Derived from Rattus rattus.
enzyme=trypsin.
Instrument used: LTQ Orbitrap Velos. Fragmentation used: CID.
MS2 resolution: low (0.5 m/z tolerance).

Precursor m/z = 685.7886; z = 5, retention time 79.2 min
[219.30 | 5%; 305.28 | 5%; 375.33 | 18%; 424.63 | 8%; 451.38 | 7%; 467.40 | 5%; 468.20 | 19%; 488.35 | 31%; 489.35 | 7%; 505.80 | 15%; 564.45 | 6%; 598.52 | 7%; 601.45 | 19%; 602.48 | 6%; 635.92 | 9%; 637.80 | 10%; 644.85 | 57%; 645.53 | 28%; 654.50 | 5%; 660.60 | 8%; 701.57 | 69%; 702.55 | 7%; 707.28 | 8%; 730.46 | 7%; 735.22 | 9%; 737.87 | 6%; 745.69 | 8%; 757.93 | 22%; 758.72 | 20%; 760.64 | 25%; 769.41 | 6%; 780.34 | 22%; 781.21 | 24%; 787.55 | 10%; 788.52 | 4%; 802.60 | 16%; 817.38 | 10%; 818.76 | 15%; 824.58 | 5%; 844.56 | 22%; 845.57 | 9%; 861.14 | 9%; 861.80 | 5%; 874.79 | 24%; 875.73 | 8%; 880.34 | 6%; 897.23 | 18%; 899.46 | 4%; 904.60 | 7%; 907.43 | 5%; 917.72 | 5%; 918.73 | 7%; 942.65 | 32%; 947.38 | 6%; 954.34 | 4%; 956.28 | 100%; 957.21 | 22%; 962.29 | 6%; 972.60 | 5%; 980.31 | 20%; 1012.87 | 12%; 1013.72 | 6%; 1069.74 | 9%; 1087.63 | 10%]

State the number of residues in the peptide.
Length: 22 residues.

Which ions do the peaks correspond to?
m/z 375.33: y3 +SLR
m/z 488.35: y4 +L
m/z 601.45: y5 +L
m/z 730.46: y6 +E
m/z 787.55: y7 +G
m/z 844.56: y8 +G
m/z 972.60: y9 +Q
m/z 1087.63: y10 +D
m/z 760.64: y11^2 +K(+304.21)
m/z 817.38: y12^2 +L
m/z 874.79: y13^2 +D
m/z 956.28: y14^2 +Y
m/z 637.80: y14^3
m/z 1012.87: y15^2 +I
m/z 468.20: b1 +(+304.21)-Y
m/z 654.50: b3 +GE
m/z 769.41: b4 +D
m/z 644.85: b6^2 +SK(+304.21)
m/z 701.57: b7^2 +L
m/z 757.93: b8^2 +I
m/z 897.23: b10^2 +YD
m/z 780.34: b12^3 +LK(+304.21)
m/z 818.76: b13^3 +D
m/z 942.65: b17^3
m/z 489.35: y4 M+1
m/z 602.48: y5 M+1
m/z 788.52: y7 M+1
m/z 845.57: y8 M+1

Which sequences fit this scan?
(+304.21)-YGEDSK(+304.21)LIYDLK(+304.21)DQGGELLSLR, probability 0.99